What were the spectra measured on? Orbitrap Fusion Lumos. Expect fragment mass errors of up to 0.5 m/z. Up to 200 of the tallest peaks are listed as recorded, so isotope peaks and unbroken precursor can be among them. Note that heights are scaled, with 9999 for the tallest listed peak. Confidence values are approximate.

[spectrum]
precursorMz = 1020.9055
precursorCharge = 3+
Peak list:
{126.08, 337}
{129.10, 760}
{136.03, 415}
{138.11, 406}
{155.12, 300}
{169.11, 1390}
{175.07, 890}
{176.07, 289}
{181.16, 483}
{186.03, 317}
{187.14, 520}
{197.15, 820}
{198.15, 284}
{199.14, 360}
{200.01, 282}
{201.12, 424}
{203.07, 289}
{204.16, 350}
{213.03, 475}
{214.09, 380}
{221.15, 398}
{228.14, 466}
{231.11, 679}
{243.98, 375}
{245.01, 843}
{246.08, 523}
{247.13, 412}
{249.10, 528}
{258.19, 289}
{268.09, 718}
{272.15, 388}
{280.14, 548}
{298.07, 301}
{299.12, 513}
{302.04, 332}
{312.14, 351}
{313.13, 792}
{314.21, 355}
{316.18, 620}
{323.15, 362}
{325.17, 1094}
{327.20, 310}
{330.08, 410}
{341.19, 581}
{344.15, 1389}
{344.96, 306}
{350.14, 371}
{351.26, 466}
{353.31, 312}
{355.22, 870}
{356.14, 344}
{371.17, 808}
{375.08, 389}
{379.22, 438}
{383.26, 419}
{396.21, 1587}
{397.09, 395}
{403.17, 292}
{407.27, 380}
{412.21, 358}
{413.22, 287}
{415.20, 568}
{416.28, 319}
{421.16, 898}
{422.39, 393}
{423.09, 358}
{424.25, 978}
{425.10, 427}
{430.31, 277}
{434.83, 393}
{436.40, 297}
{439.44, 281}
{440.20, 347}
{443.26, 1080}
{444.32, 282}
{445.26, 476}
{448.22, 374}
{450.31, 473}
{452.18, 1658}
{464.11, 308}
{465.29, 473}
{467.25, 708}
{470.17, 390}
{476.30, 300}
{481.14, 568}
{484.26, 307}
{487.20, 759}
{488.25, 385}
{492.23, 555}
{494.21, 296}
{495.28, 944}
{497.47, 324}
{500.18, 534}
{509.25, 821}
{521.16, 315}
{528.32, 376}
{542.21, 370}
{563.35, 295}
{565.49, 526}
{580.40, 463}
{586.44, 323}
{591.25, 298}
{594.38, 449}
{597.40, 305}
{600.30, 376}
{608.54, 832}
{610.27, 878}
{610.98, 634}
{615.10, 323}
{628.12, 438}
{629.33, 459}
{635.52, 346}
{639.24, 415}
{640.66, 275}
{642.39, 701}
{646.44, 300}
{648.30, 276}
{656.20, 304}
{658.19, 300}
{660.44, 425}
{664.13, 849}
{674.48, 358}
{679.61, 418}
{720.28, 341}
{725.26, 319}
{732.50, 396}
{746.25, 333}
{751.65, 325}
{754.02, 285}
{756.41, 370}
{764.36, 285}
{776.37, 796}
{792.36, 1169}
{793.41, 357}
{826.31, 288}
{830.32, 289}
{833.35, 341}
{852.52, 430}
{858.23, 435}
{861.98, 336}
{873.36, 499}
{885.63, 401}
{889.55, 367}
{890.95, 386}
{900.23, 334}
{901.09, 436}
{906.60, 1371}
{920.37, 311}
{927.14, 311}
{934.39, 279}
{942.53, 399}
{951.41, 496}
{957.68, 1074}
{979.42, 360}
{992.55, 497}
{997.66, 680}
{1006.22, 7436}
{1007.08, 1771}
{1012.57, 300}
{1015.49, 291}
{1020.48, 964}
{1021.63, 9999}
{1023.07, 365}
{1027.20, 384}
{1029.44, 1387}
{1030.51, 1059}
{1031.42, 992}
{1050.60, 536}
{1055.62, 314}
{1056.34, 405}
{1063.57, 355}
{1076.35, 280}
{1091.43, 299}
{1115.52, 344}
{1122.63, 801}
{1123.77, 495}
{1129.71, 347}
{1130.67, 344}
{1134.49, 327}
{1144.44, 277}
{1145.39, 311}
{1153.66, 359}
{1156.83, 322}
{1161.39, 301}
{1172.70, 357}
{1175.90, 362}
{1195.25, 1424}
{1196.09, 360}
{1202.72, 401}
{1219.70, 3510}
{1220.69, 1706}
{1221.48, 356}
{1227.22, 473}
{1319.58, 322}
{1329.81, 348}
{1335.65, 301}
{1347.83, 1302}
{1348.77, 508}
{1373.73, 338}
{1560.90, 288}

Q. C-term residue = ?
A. Arginine [R].

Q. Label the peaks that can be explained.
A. y1+ (175.07), y3+ (371.17), y4+ (484.26), y11+ (1122.63), y12+ (1219.70), y12++ (610.27), y13+ (1347.83), y18++ (957.68), y19++ (1006.22), b2+ (197.15), b4+ (424.25), b5+ (495.28), b8+ (852.52), b10+ (1050.60), y13-H2O+ (1329.81), a2+ (169.11), a3+ (268.09), a4+ (396.21), y11+ M+1 (1123.77), y12+ M+1 (1220.69), y13+ M+1 (1348.77)

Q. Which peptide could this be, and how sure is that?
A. VPVQALPM(ox)VVPPQEPDKPPANLAATLPVR
How sure: confident

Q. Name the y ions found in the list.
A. y1, y3, y4, y11, y12, y13, y18 and y19.

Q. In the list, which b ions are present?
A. b2, b4, b5, b8 and b10.

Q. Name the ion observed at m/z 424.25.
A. The peak at m/z 424.25 is assigned to b4+, which represents the first 4 residues (VPVQ), charge 1+.